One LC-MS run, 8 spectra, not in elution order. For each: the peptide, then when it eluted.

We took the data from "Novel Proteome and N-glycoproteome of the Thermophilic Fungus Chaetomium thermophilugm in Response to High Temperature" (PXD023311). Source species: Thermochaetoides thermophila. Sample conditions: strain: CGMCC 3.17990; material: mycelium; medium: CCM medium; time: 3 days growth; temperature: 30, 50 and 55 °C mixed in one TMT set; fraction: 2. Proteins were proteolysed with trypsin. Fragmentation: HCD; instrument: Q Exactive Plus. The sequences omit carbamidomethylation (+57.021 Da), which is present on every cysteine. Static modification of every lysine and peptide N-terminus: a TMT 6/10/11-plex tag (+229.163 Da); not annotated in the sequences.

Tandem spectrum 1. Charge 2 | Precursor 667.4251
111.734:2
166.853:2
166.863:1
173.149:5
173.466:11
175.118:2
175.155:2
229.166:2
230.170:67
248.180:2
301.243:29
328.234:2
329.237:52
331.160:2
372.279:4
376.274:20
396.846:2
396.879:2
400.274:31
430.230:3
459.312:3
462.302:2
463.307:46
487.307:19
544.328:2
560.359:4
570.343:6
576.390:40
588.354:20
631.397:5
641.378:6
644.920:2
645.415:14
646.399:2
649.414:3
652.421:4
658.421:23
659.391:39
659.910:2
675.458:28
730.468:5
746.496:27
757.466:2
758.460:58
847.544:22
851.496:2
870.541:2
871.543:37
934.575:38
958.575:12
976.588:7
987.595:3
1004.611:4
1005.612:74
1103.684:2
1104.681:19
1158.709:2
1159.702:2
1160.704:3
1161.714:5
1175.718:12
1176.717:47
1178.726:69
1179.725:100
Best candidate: VASTAVISK (prob. 0.99)
Assigned peaks:
111.734:2 "?"
166.853:2 "?"
166.863:1 "?"
173.149:5 "?"
173.466:11 "?"
175.118:2 "?"
175.155:2 "?"
229.166:2 "?"
230.170:67 "intact tag"
248.180:2 "?"
301.243:29 "a1"
328.234:2 "?"
329.237:52 "b1"
331.160:2 "int ASTA"
372.279:4 "a2"
376.274:20 "y1"
396.846:2 "?"
396.879:2 "?"
400.274:31 "b2"
430.230:3 "?"
459.312:3 "a3"
462.302:2 "?"
463.307:46 "y2"
487.307:19 "b3"
544.328:2 "?"
560.359:4 "a4"
570.343:6 "b4-H2O"
576.390:40 "y3"
588.354:20 "b4"
631.397:5 "a5"
641.378:6 "b5-H2O"
644.920:2 "?"
645.415:14 "?"
646.399:2 "?"
649.414:3 "?"
652.421:4 "?"
658.421:23 "p-H2O^2+"
659.391:39 "b5"
659.910:2 "?"
675.458:28 "y4"
730.468:5 "a6"
746.496:27 "y5"
757.466:2 "?"
758.460:58 "b6"
847.544:22 "y6"
851.496:2 "?"
870.541:2 "?"
871.543:37 "b7"
934.575:38 "y7"
958.575:12 "b8"
976.588:7 "?"
987.595:3 "y8-H2O"
1004.611:4 "?"
1005.612:74 "y8"
1103.684:2 "?"
1104.681:19 "?"
1158.709:2 "?"
1159.702:2 "?"
1160.704:3 "?"
1161.714:5 "?"
1175.718:12 "?"
1176.717:47 "?"
1178.726:69 "?"
1179.725:100 "?"
Elution time: 16.6 minutes

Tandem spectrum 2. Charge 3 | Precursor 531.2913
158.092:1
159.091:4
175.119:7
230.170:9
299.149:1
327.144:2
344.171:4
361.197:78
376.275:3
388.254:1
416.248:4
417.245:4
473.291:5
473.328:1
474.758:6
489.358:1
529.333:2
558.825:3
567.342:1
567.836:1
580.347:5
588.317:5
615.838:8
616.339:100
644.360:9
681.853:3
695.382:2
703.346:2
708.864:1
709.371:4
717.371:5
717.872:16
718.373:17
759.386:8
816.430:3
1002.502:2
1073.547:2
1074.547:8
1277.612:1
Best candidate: WLDDKDWR (prob. 0.99)
Assigned peaks:
158.092:1 "y1-NH3"
159.091:4 "imm W"
175.119:7 "y1"
230.170:9 "intact tag"
299.149:1 "?"
327.144:2 "?"
344.171:4 "y2-NH3"
361.197:78 "y2"
376.275:3 "?"
388.254:1 "a1"
416.248:4 "b1"
417.245:4 "y4^2+"
473.291:5 "int DK"
473.328:1 "?"
474.758:6 "y5^2+"
489.358:1 "?"
529.333:2 "b2"
558.825:3 "b5^2+"
567.342:1 "?"
567.836:1 "?"
580.347:5 "?"
588.317:5 "int DDK"
615.838:8 "?"
616.339:100 "b6^2+"
644.360:9 "b3"
681.853:3 "?"
695.382:2 "?"
703.346:2 "int DDKD"
708.864:1 "?"
709.371:4 "b7^2+"
717.371:5 "?"
717.872:16 "?"
718.373:17 "?"
759.386:8 "b4"
816.430:3 "?"
1002.502:2 "?"
1073.547:2 "?"
1074.547:8 "?"
1277.612:1 "?"
Elution time: 24.2 minutes

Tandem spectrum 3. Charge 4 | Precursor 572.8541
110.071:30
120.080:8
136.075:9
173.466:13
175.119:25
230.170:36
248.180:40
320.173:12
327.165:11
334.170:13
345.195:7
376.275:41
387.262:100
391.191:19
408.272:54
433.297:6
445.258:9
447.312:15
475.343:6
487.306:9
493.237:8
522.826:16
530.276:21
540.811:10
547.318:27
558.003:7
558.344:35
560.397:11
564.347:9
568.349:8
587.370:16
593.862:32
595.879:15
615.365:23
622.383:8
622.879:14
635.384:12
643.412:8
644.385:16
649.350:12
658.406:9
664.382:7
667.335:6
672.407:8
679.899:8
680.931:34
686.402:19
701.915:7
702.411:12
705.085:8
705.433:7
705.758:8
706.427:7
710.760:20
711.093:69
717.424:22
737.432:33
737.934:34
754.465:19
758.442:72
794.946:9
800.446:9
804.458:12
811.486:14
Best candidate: KLDASAAATLDIQKR (prob. 0.99)
Assigned peaks:
110.071:30 "?"
120.080:8 "?"
136.075:9 "?"
173.466:13 "?"
175.119:25 "y1"
230.170:36 "intact tag"
248.180:40 "?"
320.173:12 "?"
327.165:11 "?"
334.170:13 "?"
345.195:7 "?"
376.275:41 "?"
387.262:100 "y4^2+"
391.191:19 "?"
408.272:54 "b3^2+"
433.297:6 "?"
445.258:9 "?"
447.312:15 "?"
475.343:6 "?"
487.306:9 "b5^2+"
493.237:8 "?"
522.826:16 "b6^2+"
530.276:21 "?"
540.811:10 "?"
547.318:27 "?"
558.003:7 "?"
558.344:35 "b7^2+"
560.397:11 "?"
564.347:9 "?"
568.349:8 "p-H2O^4+"
587.370:16 "?"
593.862:32 "b8^2+"
595.879:15 "?"
615.365:23 "?"
622.383:8 "?"
622.879:14 "y9^2+"
635.384:12 "b9-H2O^2+"
643.412:8 "y3-NH3"
644.385:16 "b9^2+"
649.350:12 "?"
658.406:9 "?"
664.382:7 "?"
667.335:6 "?"
672.407:8 "?"
679.899:8 "?"
680.931:34 "?"
686.402:19 "?"
701.915:7 "y11^2+"
702.411:12 "y11^2+ 13C"
705.085:8 "?"
705.433:7 "b14^3+"
705.758:8 "?"
706.427:7 "?"
710.760:20 "?"
711.093:69 "?"
717.424:22 "?"
737.432:33 "y12^2+"
737.934:34 "y12^2+ 13C"
754.465:19 "?"
758.442:72 "b11^2+"
794.946:9 "y13^2+"
800.446:9 "?"
804.458:12 "?"
811.486:14 "?"
Elution time: 18.7 minutes

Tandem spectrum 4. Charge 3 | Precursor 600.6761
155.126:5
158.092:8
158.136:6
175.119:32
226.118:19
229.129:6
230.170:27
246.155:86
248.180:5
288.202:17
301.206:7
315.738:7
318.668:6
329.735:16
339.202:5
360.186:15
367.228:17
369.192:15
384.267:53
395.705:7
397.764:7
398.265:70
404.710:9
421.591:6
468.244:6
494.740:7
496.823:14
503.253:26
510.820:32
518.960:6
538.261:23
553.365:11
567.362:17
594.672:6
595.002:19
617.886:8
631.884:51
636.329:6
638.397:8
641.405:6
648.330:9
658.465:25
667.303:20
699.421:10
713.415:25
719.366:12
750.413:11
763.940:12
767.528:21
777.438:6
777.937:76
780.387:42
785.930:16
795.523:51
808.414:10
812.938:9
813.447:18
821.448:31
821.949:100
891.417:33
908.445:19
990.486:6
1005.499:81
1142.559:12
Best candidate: AKHPQLEYEAR (prob. 0.99)
Assigned peaks:
155.126:5 "?"
158.092:8 "y1-NH3"
158.136:6 "?"
175.119:32 "y1"
226.118:19 "int PQ"
229.129:6 "y2-NH3"
230.170:27 "intact tag"
246.155:86 "y2"
248.180:5 "?"
288.202:17 "?"
301.206:7 "b1"
315.738:7 "?"
318.668:6 "?"
329.735:16 "b2^2+"
339.202:5 "int PQL"
360.186:15 "?"
367.228:17 "?"
369.192:15 "?"
384.267:53 "?"
395.705:7 "?"
397.764:7 "?"
398.265:70 "b3^2+"
404.710:9 "?"
421.591:6 "?"
468.244:6 "int PQLE"
494.740:7 "y8-NH3^2+"
496.823:14 "?"
503.253:26 "y8^2+"
510.820:32 "b5^2+"
518.960:6 "?"
538.261:23 "y4"
553.365:11 "?"
567.362:17 "b6^2+"
594.672:6 "p-H2O^3+"
595.002:19 "p-NH3^3+"
617.886:8 "?"
631.884:51 "b7^2+"
636.329:6 "?"
638.397:8 "?"
641.405:6 "?"
648.330:9 "?"
658.465:25 "b2"
667.303:20 "y5"
699.421:10 "?"
713.415:25 "b8^2+"
719.366:12 "?"
750.413:11 "y10^2+"
763.940:12 "?"
767.528:21 "a3"
777.438:6 "?"
777.937:76 "b9^2+"
780.387:42 "y6"
785.930:16 "?"
795.523:51 "b3"
808.414:10 "?"
812.938:9 "?"
813.447:18 "b10^2+"
821.448:31 "?"
821.949:100 "?"
891.417:33 "y7-NH3"
908.445:19 "y7"
990.486:6 "?"
1005.499:81 "y8"
1142.559:12 "y9"
Apparently also in the isolation window: HPGDTAVGDASGTDIR [z=3] - y2 288.202, b4 636.329, y6 648.330, y7 719.366, b6 808.414, y10 990.486
Elution time: 9.9 minutes

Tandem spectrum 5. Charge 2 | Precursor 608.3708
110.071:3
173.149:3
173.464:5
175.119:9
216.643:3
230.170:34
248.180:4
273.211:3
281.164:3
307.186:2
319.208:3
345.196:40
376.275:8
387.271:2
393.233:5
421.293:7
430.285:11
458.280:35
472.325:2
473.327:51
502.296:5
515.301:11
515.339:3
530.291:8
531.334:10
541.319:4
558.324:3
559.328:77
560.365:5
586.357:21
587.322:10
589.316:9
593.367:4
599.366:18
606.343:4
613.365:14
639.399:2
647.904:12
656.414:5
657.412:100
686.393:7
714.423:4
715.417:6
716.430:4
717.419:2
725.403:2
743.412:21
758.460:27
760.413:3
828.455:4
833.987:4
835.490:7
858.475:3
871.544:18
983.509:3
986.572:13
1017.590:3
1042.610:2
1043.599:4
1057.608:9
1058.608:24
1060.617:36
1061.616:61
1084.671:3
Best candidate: DLTPSPK (prob. 0.99)
Assigned peaks:
110.071:3 "?"
173.149:3 "?"
173.464:5 "?"
175.119:9 "?"
216.643:3 "?"
230.170:34 "intact tag"
248.180:4 "?"
273.211:3 "?"
281.164:3 "?"
307.186:2 "?"
319.208:3 "?"
345.196:40 "b1"
376.275:8 "y1"
387.271:2 "?"
393.233:5 "?"
421.293:7 "?"
430.285:11 "a2"
458.280:35 "b2"
472.325:2 "?"
473.327:51 "y2"
502.296:5 "?"
515.301:11 "?"
515.339:3 "?"
530.291:8 "?"
531.334:10 "a3"
541.319:4 "b3-H2O"
558.324:3 "?"
559.328:77 "b3"
560.365:5 "?"
586.357:21 "?"
587.322:10 "?"
589.316:9 "?"
593.367:4 "?"
599.366:18 "p-H2O^2+"
606.343:4 "?"
613.365:14 "?"
639.399:2 "y4-H2O"
647.904:12 "?"
656.414:5 "?"
657.412:100 "y4"
686.393:7 "?"
714.423:4 "?"
715.417:6 "a5"
716.430:4 "?"
717.419:2 "?"
725.403:2 "b5-H2O"
743.412:21 "b5"
758.460:27 "y5"
760.413:3 "?"
828.455:4 "?"
833.987:4 "?"
835.490:7 "?"
858.475:3 "?"
871.544:18 "y6"
983.509:3 "?"
986.572:13 "?"
1017.590:3 "?"
1042.610:2 "?"
1043.599:4 "?"
1057.608:9 "?"
1058.608:24 "?"
1060.617:36 "?"
1061.616:61 "?"
1084.671:3 "?"
Elution time: 13.8 minutes

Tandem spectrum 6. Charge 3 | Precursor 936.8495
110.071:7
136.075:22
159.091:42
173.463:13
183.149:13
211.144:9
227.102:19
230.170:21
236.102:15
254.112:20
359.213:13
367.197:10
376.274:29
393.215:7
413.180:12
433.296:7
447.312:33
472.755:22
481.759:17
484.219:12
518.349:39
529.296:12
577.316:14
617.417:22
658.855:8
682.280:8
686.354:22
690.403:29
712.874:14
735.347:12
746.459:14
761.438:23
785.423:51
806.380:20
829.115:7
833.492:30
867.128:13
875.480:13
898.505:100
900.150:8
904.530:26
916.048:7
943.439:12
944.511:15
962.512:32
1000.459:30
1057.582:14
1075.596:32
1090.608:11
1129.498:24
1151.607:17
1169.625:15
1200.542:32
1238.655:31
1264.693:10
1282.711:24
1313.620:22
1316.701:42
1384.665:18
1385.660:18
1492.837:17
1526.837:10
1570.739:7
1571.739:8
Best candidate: EPTEVLPSSLPIPEWASEVAAK (prob. 0.99)
Assigned peaks:
110.071:7 "?"
136.075:22 "?"
159.091:42 "imm W"
173.463:13 "?"
183.149:13 "int LP-CO"
211.144:9 "int LP"
227.102:19 "int PE"
230.170:21 "intact tag"
236.102:15 "?"
254.112:20 "?"
359.213:13 "b1"
367.197:10 "?"
376.274:29 "y1"
393.215:7 "?"
413.180:12 "int PEW"
433.296:7 "?"
447.312:33 "y2"
472.755:22 "?"
481.759:17 "?"
484.219:12 "int PEWA"
518.349:39 "y3"
529.296:12 "?"
577.316:14 "?"
617.417:22 "y4"
658.855:8 "y10^2+"
682.280:8 "?"
686.354:22 "b4"
690.403:29 "?"
712.874:14 "?"
735.347:12 "?"
746.459:14 "y5"
761.438:23 "?"
785.423:51 "b5"
806.380:20 "?"
829.115:7 "?"
833.492:30 "y6"
867.128:13 "?"
875.480:13 "?"
898.505:100 "b6"
900.150:8 "?"
904.530:26 "y7"
916.048:7 "?"
943.439:12 "?"
944.511:15 "?"
962.512:32 "?"
1000.459:30 "?"
1057.582:14 "?"
1075.596:32 "?"
1090.608:11 "y8"
1129.498:24 "?"
1151.607:17 "b9-H2O"
1169.625:15 "b9"
1200.542:32 "?"
1238.655:31 "?"
1264.693:10 "b10-H2O"
1282.711:24 "b10"
1313.620:22 "?"
1316.701:42 "y10"
1384.665:18 "?"
1385.660:18 "?"
1492.837:17 "b12"
1526.837:10 "y12"
1570.739:7 "?"
1571.739:8 "?"
Apparently also in the isolation window: EFALANSLYWALAEGHACEISAR [z=3] - b3 577.316, b4 690.403, y6 735.347, b5 761.438, y7 806.380, b6 875.480, y8 943.439, b7 962.512, y9 1000.459, b8 1075.596, y10 1129.498, y11 1200.542, b9 1238.655, y12 1313.620, y13 1384.665, y14 1570.739
Elution time: 34.1 minutes

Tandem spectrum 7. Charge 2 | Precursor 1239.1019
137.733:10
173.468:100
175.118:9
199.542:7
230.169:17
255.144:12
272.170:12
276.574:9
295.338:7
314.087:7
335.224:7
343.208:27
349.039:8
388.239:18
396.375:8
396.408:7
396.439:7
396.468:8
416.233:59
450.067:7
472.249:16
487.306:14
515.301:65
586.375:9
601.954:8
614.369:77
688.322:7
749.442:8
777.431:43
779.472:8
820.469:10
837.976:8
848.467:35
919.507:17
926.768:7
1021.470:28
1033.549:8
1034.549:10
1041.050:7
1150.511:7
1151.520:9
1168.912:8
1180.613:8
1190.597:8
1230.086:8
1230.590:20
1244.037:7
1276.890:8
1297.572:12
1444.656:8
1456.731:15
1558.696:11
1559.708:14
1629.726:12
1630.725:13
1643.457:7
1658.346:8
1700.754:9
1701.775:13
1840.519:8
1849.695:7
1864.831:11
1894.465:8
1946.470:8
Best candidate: GEVVYAANFFEWFSEEAPR (prob. 0.99)
Assigned peaks:
137.733:10 "?"
173.468:100 "?"
175.118:9 "y1"
199.542:7 "?"
230.169:17 "intact tag"
255.144:12 "y2-NH3"
272.170:12 "y2"
276.574:9 "?"
295.338:7 "?"
314.087:7 "?"
335.224:7 "?"
343.208:27 "y3"
349.039:8 "?"
388.239:18 "a2"
396.375:8 "?"
396.408:7 "?"
396.439:7 "?"
396.468:8 "?"
416.233:59 "b2"
450.067:7 "?"
472.249:16 "y4"
487.306:14 "a3"
515.301:65 "b3"
586.375:9 "a4"
601.954:8 "?"
614.369:77 "b4"
688.322:7 "y6"
749.442:8 "?"
777.431:43 "b5"
779.472:8 "?"
820.469:10 "a6"
837.976:8 "?"
848.467:35 "b6"
919.507:17 "b7"
926.768:7 "?"
1021.470:28 "y8"
1033.549:8 "b8"
1034.549:10 "?"
1041.050:7 "?"
1150.511:7 "y9"
1151.520:9 "y9 13C"
1168.912:8 "?"
1180.613:8 "b9"
1190.597:8 "?"
1230.086:8 "p-H2O^2+"
1230.590:20 "p-NH3^2+"
1244.037:7 "?"
1276.890:8 "?"
1297.572:12 "y10"
1444.656:8 "y11"
1456.731:15 "b11"
1558.696:11 "y12"
1559.708:14 "y12 13C"
1629.726:12 "y13"
1630.725:13 "y13 13C"
1643.457:7 "?"
1658.346:8 "?"
1700.754:9 "y14"
1701.775:13 "?"
1840.519:8 "?"
1849.695:7 "?"
1864.831:11 "?"
1894.465:8 "?"
1946.470:8 "?"
Elution time: 36.9 minutes

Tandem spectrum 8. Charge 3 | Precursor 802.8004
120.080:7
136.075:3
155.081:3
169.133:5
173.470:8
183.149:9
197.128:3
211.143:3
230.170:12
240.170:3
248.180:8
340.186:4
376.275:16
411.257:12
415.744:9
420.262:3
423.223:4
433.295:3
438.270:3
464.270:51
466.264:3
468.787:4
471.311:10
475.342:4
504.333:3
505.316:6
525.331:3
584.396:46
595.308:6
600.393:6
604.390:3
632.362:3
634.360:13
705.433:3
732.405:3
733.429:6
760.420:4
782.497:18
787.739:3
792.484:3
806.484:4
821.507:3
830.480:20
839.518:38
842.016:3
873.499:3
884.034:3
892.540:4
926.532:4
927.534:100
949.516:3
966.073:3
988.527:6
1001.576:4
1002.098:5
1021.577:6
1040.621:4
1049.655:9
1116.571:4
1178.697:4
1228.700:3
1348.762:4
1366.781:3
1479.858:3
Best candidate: GLALPTGPIETSLPPVEEK (prob. 0.99)
Assigned peaks:
120.080:7 "?"
136.075:3 "?"
155.081:3 "int GP"
169.133:5 "int PV-CO"
173.470:8 "?"
183.149:9 "int LP-CO"
197.128:3 "int PV"
211.143:3 "int LP"
230.170:12 "intact tag"
240.170:3 "?"
248.180:8 "?"
340.186:4 "int PIE"
376.275:16 "y1"
411.257:12 "?"
415.744:9 "y5^2+"
420.262:3 "?"
423.223:4 "int PPVE"
433.295:3 "?"
438.270:3 "?"
464.270:51 "y6^2+"
466.264:3 "int PTGPI"
468.787:4 "?"
471.311:10 "b3"
475.342:4 "?"
504.333:3 "?"
505.316:6 "y2"
525.331:3 "?"
584.396:46 "b4"
595.308:6 "int PTGPIE"
600.393:6 "?"
604.390:3 "?"
632.362:3 "?"
634.360:13 "y3"
705.433:3 "?"
732.405:3 "?"
733.429:6 "y4"
760.420:4 "?"
782.497:18 "b6"
787.739:3 "?"
792.484:3 "?"
806.484:4 "?"
821.507:3 "b7-H2O"
830.480:20 "y5"
839.518:38 "b7"
842.016:3 "?"
873.499:3 "?"
884.034:3 "?"
892.540:4 "?"
926.532:4 "?"
927.534:100 "y6"
949.516:3 "?"
966.073:3 "?"
988.527:6 "?"
1001.576:4 "?"
1002.098:5 "?"
1021.577:6 "?"
1040.621:4 "y7"
1049.655:9 "b9"
1116.571:4 "?"
1178.697:4 "b10"
1228.700:3 "y9"
1348.762:4 "b12-H2O"
1366.781:3 "b12"
1479.858:3 "b13"
Elution time: 30.1 minutes